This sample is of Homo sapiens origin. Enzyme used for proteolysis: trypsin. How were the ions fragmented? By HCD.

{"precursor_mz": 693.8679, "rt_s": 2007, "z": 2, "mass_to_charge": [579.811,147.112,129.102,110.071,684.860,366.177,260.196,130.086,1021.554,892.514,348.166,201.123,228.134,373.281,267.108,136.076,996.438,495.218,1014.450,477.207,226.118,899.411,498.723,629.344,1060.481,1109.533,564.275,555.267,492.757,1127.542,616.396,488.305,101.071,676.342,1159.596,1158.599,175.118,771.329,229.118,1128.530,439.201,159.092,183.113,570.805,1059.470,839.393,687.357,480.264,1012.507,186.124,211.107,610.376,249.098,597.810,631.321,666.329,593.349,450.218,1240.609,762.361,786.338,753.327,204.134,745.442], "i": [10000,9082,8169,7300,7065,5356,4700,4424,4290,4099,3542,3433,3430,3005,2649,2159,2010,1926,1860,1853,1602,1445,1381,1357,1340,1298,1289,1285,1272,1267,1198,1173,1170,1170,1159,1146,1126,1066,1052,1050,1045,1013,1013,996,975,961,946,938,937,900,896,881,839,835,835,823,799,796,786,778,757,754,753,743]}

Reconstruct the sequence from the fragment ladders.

The precursor, m/z 693.8679 with charge state 2+, has neutral mass 1385.721 Da.

Beginning at water plus a proton (19.018), read the y ions from the C-terminus:
y1 147.112: +128.094 = K
y2 260.196: +113.084 = L/I
y3 373.281: +113.085 = L/I
y4 488.305: +115.024 = D
y5 616.396: +128.091 = K
y6 745.442: +129.046 = E
y7 892.514: +147.072 = F
y8 1021.554: +129.040 = E
The whole peptide (MH+) lies 365.17 above the last y ion, matching a gap, not read here

b series, read from the N-terminus, starting from a proton (1.007):
b2 229.118: +228.111 = a gap that fits D + L/I, or E + V, or M + P (order open)
b3 366.177: +137.059 = H
b4 495.218: +129.041 = E
b6 771.329: +276.111 = a gap that fits E + F (order open)
b8 1014.450: +243.121 = a gap that fits D + K, or R + S (order open)
b9 1127.542: +113.092 = L/I
b10 1240.609: +113.067 = L/I
How far from the last b ion to MH+ minus water? 128.11 = K

Sequence with mass gaps: <gap 228.111>HEFEKDLLK. Read L as L or I.

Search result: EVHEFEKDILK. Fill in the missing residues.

EV weighs 228.111, for the gap of 228.111.
Peptide mass: 1385.719 Da (calculated).

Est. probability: 0.99
Peak identities: 110.071: H immonium, 129.102: y1-H2O, 130.086: y1-NH3, 147.112: y1, 201.123: a2, 211.107: b2-H2O, 229.118: b2, 249.098: int HE-H2O, 260.196: y2, 267.108: int HE, 348.166: b3-H2O, 366.177: b3, 373.281: y3, 450.218: b7++, 477.207: b4-H2O, 488.305: y4, 495.218: b4, 498.723: b8-H2O++, 555.267: b9-H2O++, 564.275: b9++, 570.805: y9-H2O++, 579.811: y9++, 616.396: y5, 629.344: y10++, 684.860: p-H2O++, 745.442: y6, 753.327: b6-H2O, 771.329: b6, 892.514: y7, 996.438: b8-H2O, 1014.450: b8, 1021.554: y8, 1109.533: b9-H2O, 1127.542: b9, 1240.609: b10